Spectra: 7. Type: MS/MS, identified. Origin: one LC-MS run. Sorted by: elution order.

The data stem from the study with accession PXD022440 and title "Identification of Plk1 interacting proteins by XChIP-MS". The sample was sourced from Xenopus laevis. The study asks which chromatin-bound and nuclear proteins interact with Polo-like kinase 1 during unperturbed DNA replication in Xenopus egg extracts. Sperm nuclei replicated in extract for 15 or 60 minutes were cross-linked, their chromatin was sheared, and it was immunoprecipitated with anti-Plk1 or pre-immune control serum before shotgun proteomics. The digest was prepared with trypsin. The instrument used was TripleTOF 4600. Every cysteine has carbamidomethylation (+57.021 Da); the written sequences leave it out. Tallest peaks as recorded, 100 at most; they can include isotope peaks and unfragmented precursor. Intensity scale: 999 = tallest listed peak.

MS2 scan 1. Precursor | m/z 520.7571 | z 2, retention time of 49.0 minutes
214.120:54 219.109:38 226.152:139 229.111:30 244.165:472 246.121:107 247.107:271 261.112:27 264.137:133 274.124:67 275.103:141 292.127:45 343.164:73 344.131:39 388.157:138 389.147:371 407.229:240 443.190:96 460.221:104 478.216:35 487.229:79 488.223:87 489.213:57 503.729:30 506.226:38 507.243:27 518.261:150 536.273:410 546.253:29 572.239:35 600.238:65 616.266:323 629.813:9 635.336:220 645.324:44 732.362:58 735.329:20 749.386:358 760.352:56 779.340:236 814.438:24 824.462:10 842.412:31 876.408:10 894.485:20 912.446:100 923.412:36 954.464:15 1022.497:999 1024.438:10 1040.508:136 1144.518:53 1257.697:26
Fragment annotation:
y2 +PK	244.165
y3 +Y	407.229
y4 +E	536.273
y5 +V	635.336
y6 +N	749.386
y7 +Y	912.446
b2 +QY	292.127
y4-H2O	518.261
y6-NH3	732.362
b2-H2O	274.124
b2-NH3	275.103
b3-H2O	388.157
b3-NH3	389.147
b4-H2O	487.229
b4-NH3	488.223
b5-H2O	616.266
b6-H2O	779.340
a2	264.137
prec	1040.508
internal NV	214.120
internal YNVE	506.226
Proposed peptides:
1. QYNVEYPK 99%

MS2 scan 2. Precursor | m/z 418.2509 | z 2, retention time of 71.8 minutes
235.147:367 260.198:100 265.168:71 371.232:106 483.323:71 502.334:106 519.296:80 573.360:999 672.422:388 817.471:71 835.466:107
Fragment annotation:
y2 +LK	260.198
y5 +ALE	573.360
y6 +V	672.422
y3-H2O	371.232
a2	235.147
Proposed peptides:
1. YVALELK 95%

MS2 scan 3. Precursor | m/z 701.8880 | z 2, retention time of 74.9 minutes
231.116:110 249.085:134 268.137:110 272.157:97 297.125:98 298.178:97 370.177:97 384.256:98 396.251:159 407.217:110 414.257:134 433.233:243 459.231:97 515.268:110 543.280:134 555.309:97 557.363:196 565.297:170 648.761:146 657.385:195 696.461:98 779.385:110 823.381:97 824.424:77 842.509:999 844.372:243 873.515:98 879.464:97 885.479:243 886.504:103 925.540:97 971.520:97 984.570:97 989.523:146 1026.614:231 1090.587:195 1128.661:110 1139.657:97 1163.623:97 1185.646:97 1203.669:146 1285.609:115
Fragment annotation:
y5	557.363
y8 +PST	842.509
y9 +M(ox)	989.523
y10 +T	1090.587
y11 +L	1203.669
y9-CH4SO	925.540
y9-H2O	971.520
y11-H2O	1185.646
b9-CH4SO	879.464
internal PTV	298.178
internal LTM(ox)P	459.231
Proposed peptides:
1. AQLTM(ox)PSTPTVLK 90%

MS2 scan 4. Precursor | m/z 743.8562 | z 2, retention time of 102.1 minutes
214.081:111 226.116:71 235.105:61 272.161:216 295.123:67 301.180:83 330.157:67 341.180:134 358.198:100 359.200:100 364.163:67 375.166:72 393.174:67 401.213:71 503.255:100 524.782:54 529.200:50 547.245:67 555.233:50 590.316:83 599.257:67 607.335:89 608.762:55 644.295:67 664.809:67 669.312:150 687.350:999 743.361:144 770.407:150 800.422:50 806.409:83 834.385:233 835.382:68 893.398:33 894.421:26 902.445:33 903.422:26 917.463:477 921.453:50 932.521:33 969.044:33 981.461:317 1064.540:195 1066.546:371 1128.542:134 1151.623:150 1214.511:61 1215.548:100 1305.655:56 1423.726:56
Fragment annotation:
y3 +SPR	359.200
y5 +GS	503.255
y7 +PS	687.350
y8 +M(ox)	834.385
y9 +F	981.461
y10 +F	1128.542
y12²⁺ +LS	664.809
b3 +SAL	272.161
b12	1215.548
b4-H2O	341.180
y8 isotope	835.382
Proposed peptides:
1. SALSFFM(ox)PSGSSPR 99%

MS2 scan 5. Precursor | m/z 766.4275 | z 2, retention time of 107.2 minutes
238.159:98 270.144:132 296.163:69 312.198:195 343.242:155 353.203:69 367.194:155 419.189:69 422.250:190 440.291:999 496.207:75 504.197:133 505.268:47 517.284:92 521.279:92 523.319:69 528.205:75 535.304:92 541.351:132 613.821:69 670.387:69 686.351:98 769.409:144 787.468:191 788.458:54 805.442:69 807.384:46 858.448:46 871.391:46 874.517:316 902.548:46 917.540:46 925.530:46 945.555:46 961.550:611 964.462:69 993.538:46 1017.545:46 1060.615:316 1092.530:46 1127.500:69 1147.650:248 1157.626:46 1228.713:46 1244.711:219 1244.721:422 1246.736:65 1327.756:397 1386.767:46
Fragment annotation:
y3 +PVK	343.242
y4 +P	440.291
y5 +T	541.351
y7 +VF	787.468
y8 +S	874.517
y9 +S	961.550
y10 +V	1060.615
y11 +S	1147.650
y12 +P	1244.711
y6-H2O	670.387
y13-H2O	1327.756
b3-H2O	270.144
internal TPP	296.163
Proposed peptides:
1. VSTPSVSSVFTPPVK 99%

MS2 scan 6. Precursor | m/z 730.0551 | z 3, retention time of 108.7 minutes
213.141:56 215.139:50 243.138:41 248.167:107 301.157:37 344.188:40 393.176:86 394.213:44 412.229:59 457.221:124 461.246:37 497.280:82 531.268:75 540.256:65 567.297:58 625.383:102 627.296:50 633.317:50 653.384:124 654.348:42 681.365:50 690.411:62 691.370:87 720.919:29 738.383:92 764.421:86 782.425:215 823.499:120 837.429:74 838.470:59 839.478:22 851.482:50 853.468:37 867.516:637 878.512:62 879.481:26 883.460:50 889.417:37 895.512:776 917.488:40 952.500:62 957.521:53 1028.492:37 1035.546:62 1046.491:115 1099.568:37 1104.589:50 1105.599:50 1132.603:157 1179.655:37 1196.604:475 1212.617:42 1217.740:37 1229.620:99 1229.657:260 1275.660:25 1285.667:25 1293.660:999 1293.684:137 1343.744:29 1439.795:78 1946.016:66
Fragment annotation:
y2 +TK	248.167
y6	690.411
y8 +DF	952.500
y9 +M(ox)	1099.568
y10 +P	1196.604
y11 +P	1293.660
y18	1946.016
b2 +IE	243.138
b7	681.365
b8 +T	782.425
b9 +L	895.512
y9-CH4SO	1035.546
y10-CH4SO	1132.603
y11-CH4SO	1229.657
y11-H2O	1275.660
b8-H2O	764.421
a2	215.139
a7	653.384
a9	867.516
internal LET	344.188
Proposed peptides:
1. IEGRPGATLPPM(ox)DFSILETK 90%

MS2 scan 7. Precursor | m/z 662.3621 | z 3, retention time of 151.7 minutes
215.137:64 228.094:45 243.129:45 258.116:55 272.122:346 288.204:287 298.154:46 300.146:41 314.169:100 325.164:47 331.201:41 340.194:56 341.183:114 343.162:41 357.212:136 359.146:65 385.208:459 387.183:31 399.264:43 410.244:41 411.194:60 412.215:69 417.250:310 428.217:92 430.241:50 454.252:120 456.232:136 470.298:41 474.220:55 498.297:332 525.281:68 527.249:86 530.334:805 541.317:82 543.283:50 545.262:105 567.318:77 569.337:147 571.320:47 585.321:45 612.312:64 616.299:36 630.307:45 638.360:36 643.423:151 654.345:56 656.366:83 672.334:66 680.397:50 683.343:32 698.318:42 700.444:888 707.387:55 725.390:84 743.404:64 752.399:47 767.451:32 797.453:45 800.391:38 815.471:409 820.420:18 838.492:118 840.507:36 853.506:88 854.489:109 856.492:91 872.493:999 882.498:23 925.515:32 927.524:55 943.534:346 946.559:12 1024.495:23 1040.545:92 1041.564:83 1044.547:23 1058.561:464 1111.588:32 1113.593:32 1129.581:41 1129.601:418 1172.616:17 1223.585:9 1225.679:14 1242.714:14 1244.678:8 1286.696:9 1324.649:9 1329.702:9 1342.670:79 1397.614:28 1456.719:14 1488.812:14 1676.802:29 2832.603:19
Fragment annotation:
y2 +LR	288.204
y3 +E	417.250
y4 +I	530.334
y5 +L	643.423
y6 +G	700.444
y7 +D	815.471
y8 +G	872.493
y9 +A	943.534
y10 +D	1058.561
y11 +A	1129.581
y13 +SL	1329.702
b3 +AAE	272.122
b4 +L	385.208
b5 +I	498.297
b6 +A	569.337
b7 +S	656.366
b8 +S	743.404
b9 +L	856.492
b10 +A	927.524
b12 +DA	1113.593
b15 +GDG	1342.670
y7-H2O	797.453
y8-H2O	854.489
y9-H2O	925.515
y10-H2O	1040.545
y11-H2O	1111.588
y12-NH3	1225.679
b7-H2O	638.360
b8-H2O	725.390
b9-H2O	838.492
b15-H2O	1324.649
internal GDGL	343.162
Proposed peptides:
1. AAELIASSLADAGDGLIELR 99%